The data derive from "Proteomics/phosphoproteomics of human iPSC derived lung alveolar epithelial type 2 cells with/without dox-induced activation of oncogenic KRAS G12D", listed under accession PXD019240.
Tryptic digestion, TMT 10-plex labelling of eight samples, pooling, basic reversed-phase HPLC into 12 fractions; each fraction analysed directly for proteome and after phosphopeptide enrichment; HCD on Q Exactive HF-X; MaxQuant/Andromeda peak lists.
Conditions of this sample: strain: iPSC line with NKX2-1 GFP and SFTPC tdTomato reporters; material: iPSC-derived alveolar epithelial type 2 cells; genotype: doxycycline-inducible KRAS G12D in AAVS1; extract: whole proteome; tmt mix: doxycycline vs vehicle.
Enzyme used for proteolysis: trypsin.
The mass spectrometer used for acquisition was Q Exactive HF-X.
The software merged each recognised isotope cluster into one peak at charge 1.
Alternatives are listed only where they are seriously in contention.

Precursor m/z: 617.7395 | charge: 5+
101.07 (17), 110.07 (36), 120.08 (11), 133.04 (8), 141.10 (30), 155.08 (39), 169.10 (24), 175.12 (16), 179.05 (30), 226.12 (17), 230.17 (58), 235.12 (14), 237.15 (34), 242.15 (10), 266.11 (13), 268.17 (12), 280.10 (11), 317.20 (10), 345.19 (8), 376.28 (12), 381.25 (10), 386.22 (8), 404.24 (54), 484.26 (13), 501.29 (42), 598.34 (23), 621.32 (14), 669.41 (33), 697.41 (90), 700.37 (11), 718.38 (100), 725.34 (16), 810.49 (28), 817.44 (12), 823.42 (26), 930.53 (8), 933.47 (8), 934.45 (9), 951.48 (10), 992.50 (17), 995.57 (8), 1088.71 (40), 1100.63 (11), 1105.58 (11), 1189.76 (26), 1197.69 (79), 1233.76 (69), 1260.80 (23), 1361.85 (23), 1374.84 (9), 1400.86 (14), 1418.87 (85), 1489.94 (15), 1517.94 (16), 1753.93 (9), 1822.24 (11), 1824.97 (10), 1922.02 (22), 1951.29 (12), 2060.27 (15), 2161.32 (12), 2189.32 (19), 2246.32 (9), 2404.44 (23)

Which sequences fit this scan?
  (+229.16)-SSPPVLQGPAPAGFSQHPGLLVPHTHAR (confidence 99%)

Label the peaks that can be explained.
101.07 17 Imm-Q
110.07 36 Imm-H
120.08 11 Imm-F
133.04 8 unknown
141.10 30 internal PA-28
155.08 39 internal GP
169.10 24 internal PA
175.12 16 y1
179.05 30 unknown
226.12 17 internal GPA
230.17 58 intact tag
235.12 14 internal HP
237.15 34 unknown
242.15 10 internal LQ
266.11 13 unknown
268.17 12 internal PGL
280.10 11 unknown
317.20 10 b1
345.19 8 unknown
376.28 12 unknown
381.25 10 internal PGLL
386.22 8 b2-18
404.24 54 b2
484.26 13 y4
501.29 42 b3
598.34 23 b4
621.32 14 y5
669.41 33 a5
697.41 90 b5
700.37 11 y6-18
718.38 100 y6
725.34 16 unknown
810.49 28 b6
817.44 12 y7
823.42 26 unknown
930.53 8 y8
933.47 8 unknown
934.45 9 unknown
951.48 10 unknown
992.50 17 unknown
995.57 8 b8
1088.71 40 unknown
1100.63 11 y10
1105.58 11 unknown
1189.76 26 unknown
1197.69 79 y11
1233.76 69 unknown
1260.80 23 unknown
1361.85 23 unknown
1374.84 9 unknown
1400.86 14 unknown
1418.87 85 unknown
1489.94 15 unknown
1517.94 16 unknown
1753.93 9 y16
1822.24 11 unknown
1824.97 10 y17
1922.02 22 y18
1951.29 12 unknown
2060.27 15 unknown
2161.32 12 unknown
2189.32 19 unknown
2246.32 9 unknown
2404.44 23 unknown

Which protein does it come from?
Protein transport protein Sec16A (SEC16A, O15027), residues 73 to 100.